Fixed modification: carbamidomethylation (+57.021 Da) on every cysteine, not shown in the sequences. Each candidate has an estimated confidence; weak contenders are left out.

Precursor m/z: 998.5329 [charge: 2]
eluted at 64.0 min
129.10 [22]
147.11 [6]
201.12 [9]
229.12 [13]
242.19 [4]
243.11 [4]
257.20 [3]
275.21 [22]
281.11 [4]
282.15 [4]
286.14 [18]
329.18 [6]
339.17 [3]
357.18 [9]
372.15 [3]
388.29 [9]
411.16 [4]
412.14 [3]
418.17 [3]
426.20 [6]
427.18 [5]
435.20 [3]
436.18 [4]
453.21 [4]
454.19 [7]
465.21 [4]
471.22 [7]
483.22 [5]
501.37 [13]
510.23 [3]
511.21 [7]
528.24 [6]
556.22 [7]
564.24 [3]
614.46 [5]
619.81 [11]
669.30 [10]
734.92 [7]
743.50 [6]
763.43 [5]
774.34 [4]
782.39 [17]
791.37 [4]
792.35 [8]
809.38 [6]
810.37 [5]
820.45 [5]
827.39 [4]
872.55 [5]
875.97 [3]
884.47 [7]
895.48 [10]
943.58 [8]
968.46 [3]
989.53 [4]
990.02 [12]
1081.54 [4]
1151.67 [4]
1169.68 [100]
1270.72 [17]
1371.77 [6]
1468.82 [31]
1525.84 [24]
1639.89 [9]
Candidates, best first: {"VEGANGPTTPEAEEILIKK": "confident, 99%"}
PTMs: none; Calculated mass: 1995.0524 Da; Mass error: -0.6 ppm; Matched intensity: 81%; Bond coverage: 16 of 18; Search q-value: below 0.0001; Protein match: Glutamate dehydrogenase (Ferpe_1357, H9UD41); Taxon: Fervidobacterium pennivorans; Residues the ladder does not order: V1-E2, P10-E11
Peaks accounted for:
y1-H2O 129.10
y1 147.11
a2 201.12
b2 229.12
int(IK) 242.19
int(GAN) 243.11
y2-H2O 257.20
y2 275.21
b3 286.14
a4 329.18
b4-H2O 339.17
b4 357.18
int(EGAN) 372.15
y3 388.29
int(PEAE) 427.18
b5-H2O 453.21
b5-NH3 454.19
b5 471.22
y4 501.37
b6-H2O 510.23
b6-NH3 511.21
b6 528.24
y5 614.46
int(PEAEEI) 669.30
y13++ 734.92
y6 743.50
y14++ 763.43
b9-H2O 809.38
b9-NH3 810.37
y15++ 820.45
b9 827.39
y7 872.55
y17-NH3++ 875.97
y17++ 884.47
y8 943.58
precursor-H2O++ 989.53
precursor-NH3++ 990.02
y10-H2O 1151.67
y10 1169.68
y11 1270.72
y12 1371.77
y13 1468.82
y14 1525.84
y15 1639.89

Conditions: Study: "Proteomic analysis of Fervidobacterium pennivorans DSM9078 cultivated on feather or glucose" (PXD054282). The sample analysed here came from Fervidobacterium pennivorans DSM 9078. Experimental condition: strain: DSM 9078; genome: CP003260. Digested with trypsin. Spectra from Orbitrap Exploris 480.